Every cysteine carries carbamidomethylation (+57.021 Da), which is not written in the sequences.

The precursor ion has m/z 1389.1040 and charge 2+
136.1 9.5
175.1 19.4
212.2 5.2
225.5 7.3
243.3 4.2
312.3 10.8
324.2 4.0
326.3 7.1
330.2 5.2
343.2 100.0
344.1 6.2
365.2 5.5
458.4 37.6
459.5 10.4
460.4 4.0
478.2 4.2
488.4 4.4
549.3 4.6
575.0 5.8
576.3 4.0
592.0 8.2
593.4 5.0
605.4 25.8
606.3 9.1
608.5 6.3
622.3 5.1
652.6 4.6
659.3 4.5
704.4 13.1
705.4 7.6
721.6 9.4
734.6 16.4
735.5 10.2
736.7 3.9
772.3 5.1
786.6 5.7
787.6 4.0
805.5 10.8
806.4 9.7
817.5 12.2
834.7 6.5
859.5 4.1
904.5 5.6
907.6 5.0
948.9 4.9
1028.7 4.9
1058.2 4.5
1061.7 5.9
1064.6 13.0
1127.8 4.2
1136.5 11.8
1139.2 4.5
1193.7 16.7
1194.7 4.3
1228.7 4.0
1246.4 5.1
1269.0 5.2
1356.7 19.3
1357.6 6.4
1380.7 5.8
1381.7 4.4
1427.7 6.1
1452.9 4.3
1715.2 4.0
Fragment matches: 175.1 (y1), 343.2 (y3), 458.4 (y4), 605.4 (y5), 734.6 (y6), 805.5 (y7), 904.5 (y8), 1064.6 (y9), 1193.7 (y10), 1356.7 (y11), 1427.7 (y12), 243.3 (b2), 330.2 (b3), 721.6 (b6), 834.7 (b7), 326.3 (y3-NH3), 312.3 (b3-H2O), 704.4 (b6-NH3), 817.5 (b7-NH3), 1136.5 (a10), 136.1 (immonium Y), 459.5 (y4 isotope), 606.3 (y5 isotope), 705.4 (b6-NH3 isotope), 735.5 (y6 isotope), 1194.7 (y10 isotope), 1357.6 (y11 isotope)
Top candidate: ELSYNNLNDTDAAYECVAEFDPAR
How sure: confident, 99%
Mods: only the fixed ones
Elemental formula: C118H173N31O45S
Calculated monoisotopic mass: 2776.1923 Da
Share of listed intensity explained: 68%
Bonds covered: 15 of 23
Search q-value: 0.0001
Source protein: Bifunctional purine biosynthesis protein PurH (purH, A0AAX3W8S3)
Location: 252-275
Organism: Methylorubrum extorquens
Precursor neutral mass: 2776.193 Da

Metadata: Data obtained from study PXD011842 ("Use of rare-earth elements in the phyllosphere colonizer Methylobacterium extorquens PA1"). This one is from Methylorubrum extorquens PA1. Recorded for this sample: strain: PA1; material: bacterial cells. Digestion enzyme: trypsin. Acquisition: HCD on Orbitrap Fusion. MS2 resolution: low (0.5 m/z tolerance).